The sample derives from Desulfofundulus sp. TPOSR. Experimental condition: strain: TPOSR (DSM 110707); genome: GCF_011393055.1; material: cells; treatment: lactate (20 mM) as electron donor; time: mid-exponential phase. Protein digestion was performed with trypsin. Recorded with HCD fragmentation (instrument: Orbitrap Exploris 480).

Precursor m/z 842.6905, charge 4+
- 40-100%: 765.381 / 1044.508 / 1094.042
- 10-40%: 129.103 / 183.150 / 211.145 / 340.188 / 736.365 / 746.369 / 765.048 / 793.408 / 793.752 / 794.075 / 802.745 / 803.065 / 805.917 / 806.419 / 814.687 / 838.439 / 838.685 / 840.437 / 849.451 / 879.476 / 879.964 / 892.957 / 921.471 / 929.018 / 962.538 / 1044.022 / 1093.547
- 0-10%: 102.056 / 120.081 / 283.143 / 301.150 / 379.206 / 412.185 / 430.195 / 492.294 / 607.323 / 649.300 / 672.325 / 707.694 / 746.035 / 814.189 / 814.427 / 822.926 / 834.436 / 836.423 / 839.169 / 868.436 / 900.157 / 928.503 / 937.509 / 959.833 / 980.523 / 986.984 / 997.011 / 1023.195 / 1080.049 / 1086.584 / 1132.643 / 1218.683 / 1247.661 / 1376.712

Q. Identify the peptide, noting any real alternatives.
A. DGKEELFLENVDRVIPHEDGILLEDIFGR
Certainty: 99%

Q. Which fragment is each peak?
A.
ion	m/z
b9-NH3	1044.508
b20(3+) M+1	765.381
y7	849.451
y8	962.538
b20(3+)	765.048
y6	736.365
internal-IP	211.145
precursor-NH3(4+) M+1	838.685
internal-IP-CO	183.150
b19(3+) M+1	746.369
b22(3+)	840.437
y14(2+) M+1	806.419
precursor-NH3(4+)	838.439
y14(2+)	805.917
b21(3+)	802.745
y11	1247.661
b4	430.195
y4	492.294
y10	1132.643
y26(3+)	1023.195
b18(3+)	707.694
b19(3+)	746.035
b14(2+)	822.926
y5	607.323
b3	301.150
b3-H2O	283.143
y12	1376.712
internal-PHEDGI	649.300
imm. F	120.081
b6	672.325
b4-H2O	412.185
y3	379.206
imm. E	102.056

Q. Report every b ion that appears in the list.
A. b3, b4, b6, b14, b18, b19, b20, b21 and b22.

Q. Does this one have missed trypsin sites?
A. Yes, 2: after K3 and R13.

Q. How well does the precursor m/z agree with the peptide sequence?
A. Since the calculated m/z is 842.6847, the error works out to +6.9 ppm.

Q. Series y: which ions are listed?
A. y3, y4, y5, y6, y7, y8, y10, y11, y12, y14 and y26.